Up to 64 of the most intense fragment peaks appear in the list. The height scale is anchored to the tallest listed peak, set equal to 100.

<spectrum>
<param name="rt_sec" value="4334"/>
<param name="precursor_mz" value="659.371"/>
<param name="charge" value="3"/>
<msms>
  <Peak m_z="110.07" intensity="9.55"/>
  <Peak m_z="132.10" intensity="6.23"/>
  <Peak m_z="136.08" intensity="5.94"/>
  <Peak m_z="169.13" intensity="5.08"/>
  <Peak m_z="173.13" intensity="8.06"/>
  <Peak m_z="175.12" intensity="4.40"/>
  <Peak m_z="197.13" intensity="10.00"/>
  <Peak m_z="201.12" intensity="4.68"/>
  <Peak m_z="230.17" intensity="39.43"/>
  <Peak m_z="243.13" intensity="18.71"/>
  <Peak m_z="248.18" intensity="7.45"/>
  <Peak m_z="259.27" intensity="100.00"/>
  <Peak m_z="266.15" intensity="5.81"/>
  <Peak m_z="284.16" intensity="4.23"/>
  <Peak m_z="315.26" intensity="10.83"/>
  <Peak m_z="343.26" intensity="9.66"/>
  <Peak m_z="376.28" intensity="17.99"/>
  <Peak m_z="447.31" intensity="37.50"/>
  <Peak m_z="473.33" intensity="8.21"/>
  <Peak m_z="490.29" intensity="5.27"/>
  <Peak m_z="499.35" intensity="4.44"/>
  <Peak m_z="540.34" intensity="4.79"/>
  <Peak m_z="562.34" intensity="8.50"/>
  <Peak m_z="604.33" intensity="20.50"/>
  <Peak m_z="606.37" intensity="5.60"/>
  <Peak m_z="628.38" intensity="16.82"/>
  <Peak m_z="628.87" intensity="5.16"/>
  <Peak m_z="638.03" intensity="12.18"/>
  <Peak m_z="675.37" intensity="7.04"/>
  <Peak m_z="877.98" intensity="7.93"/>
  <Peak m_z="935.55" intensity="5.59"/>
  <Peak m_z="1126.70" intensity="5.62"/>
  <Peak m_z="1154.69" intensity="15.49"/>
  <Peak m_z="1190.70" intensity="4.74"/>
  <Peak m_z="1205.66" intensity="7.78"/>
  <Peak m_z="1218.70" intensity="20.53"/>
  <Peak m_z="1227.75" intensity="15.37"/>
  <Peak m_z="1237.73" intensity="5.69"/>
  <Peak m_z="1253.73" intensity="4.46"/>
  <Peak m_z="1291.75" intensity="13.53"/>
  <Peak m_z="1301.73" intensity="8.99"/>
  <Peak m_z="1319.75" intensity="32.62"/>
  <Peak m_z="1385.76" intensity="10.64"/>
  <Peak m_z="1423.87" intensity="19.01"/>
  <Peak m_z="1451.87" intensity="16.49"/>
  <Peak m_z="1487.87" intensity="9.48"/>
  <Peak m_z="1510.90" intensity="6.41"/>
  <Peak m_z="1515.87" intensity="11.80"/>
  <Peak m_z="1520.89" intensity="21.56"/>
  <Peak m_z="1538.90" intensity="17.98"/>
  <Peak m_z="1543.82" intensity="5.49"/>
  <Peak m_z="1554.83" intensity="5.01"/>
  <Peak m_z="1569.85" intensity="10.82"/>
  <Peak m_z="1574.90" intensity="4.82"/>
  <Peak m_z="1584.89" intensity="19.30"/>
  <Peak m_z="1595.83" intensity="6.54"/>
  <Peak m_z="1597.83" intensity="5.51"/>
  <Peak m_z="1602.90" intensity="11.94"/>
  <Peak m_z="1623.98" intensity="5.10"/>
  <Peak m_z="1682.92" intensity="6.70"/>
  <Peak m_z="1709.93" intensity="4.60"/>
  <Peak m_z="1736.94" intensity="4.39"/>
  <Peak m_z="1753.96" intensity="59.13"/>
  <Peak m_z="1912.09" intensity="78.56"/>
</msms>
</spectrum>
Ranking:
1. [TMT6plex]-LM[Oxidation]NAGEK[TMT6plex]TPVSLEL (fairly confident)
Molecular formula: C81[13C]8H152N18[15N]2O27S
Calculated monoisotopic mass: 1975.1066 Da
From protein: General stress protein 26 (ydaG, P80238)
Location: 127-140
Taxon: Bacillus subtilis
Neutral mass: 1975.091 Da
Peak identities: 230.17 (whole tag) | 1319.75 (b8) | 1218.70 (b7) | 604.33 (b3) | 1584.89 (b11-H2O) | 243.13 (y2-H2O) | 1538.90 (b11-CH4SO) | 1451.87 (b10-CH4SO) | 1154.69 (b7-CH4SO) | 1291.75 (a8) | 1602.90 (b11) | 1515.87 (b10) | 315.26 (a1) | 343.26 (b1) | 1487.87 (a10) | 675.37 (b4) | 132.10 (y1) | 266.15 (internal PVS-H2O) | 490.29 (b2) | 1574.90 (a11) | 540.34 (b3-CH4SO) | 1190.70 (a7) | 284.16 (internal PVS)

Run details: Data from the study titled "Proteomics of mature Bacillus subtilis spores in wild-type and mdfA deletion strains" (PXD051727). The sample was sourced from Bacillus subtilis PY79. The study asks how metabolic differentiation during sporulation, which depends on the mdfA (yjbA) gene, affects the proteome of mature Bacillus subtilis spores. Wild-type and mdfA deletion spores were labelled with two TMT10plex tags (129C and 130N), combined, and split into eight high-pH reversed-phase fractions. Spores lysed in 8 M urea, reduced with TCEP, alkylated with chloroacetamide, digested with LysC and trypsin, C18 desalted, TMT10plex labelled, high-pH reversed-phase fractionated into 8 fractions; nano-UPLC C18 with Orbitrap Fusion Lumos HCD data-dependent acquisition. Proteins were cut into peptides with trypsin.